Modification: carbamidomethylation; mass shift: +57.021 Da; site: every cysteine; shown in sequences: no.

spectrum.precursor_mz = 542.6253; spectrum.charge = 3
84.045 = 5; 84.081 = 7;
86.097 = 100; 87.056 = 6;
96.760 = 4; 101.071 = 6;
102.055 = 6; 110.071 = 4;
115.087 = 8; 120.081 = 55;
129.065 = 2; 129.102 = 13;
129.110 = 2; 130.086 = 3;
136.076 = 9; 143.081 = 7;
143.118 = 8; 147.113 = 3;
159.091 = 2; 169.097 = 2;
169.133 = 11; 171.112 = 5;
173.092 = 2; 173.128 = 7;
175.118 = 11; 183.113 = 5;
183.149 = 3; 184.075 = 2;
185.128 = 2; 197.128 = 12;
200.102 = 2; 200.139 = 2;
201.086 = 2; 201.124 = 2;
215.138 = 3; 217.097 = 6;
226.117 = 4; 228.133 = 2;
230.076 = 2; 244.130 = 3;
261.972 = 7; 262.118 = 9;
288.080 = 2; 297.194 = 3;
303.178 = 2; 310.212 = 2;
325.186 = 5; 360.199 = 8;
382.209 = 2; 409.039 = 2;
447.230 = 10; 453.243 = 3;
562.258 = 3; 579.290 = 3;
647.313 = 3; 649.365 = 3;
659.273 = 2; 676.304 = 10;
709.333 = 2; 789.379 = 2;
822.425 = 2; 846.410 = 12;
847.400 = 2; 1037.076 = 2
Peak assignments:
ion	m/z
y1+	175.118
y3+	303.178
y4+	360.199
y5+	447.230
y6+	562.258
y7+	676.304
y8+	789.379
y9+	846.410
b2+	143.081
b3+	244.130
y7-NH3+	659.273
b3-H2O+	226.117
b4-H2O+	325.186
b5-H2O+	382.209
b6-H2O+	453.243
b8-H2O+	649.365
a2+	115.087
GA-CO internal	101.071
GA internal	129.065
IG-CO internal	143.118
AP internal	169.097
PV-CO internal	169.133
IG internal	171.112
AT internal	173.092
TV-CO internal	173.128
TV-H2O internal	183.113
PV internal	197.128
LN-CO internal	200.139
TV internal	201.124
LN internal	228.133
ND internal	230.076
PVI internal	310.212
immonium L/I	86.097
immonium N	87.056
Proposed peptide: AATVGAPVIGLNDSGGAR
Confidence in the match: 0.99
Competing matches: none in contention
Mass error: +0.5 ppm
Backbone bonds with an ion: 10 of 17
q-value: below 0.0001
From protein: Propionyl-CoA carboxylase beta chain, mitochondrial (TRIADDRAFT_52211, B3RM28)
Position in protein: 154-171
Neutral mass: 1624.854 Da

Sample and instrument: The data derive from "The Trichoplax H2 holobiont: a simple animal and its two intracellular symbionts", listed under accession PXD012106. The sample was sourced from Trichoplax sp. H2. Sample conditions: material: whole animals. Cleaved with trypsin. How were the spectra acquired? On Q Exactive, using HCD.